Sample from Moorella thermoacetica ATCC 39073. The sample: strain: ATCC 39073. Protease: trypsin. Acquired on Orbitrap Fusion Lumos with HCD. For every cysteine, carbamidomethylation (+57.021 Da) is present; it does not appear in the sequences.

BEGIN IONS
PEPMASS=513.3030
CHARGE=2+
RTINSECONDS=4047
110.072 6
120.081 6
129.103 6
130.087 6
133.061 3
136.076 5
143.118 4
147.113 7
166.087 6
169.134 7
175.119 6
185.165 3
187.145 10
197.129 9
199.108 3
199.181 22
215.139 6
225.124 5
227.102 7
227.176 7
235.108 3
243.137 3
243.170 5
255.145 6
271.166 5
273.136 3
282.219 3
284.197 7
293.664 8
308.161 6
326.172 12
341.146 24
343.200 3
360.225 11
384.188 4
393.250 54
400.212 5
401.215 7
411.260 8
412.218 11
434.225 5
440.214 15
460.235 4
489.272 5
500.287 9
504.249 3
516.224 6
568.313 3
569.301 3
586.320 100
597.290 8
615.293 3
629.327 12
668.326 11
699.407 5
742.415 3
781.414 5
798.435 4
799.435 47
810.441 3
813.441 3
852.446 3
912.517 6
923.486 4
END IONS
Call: LLGLEVPER - firm
Mods: none; Calculated mass: 1024.5917 Da; Mass error: -0.2 ppm; Matched intensity: 25%; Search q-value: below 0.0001
Fragment matches:
ion	m/z
y1	175.12
a2	199.18
b2	227.18
b3	284.20
internal EVP-H2O	308.16
internal EVP	326.17
y3-NH3	384.19
y3	401.22
y4	500.29
y5	629.33
y6	742.42
y7	799.44
y8	912.52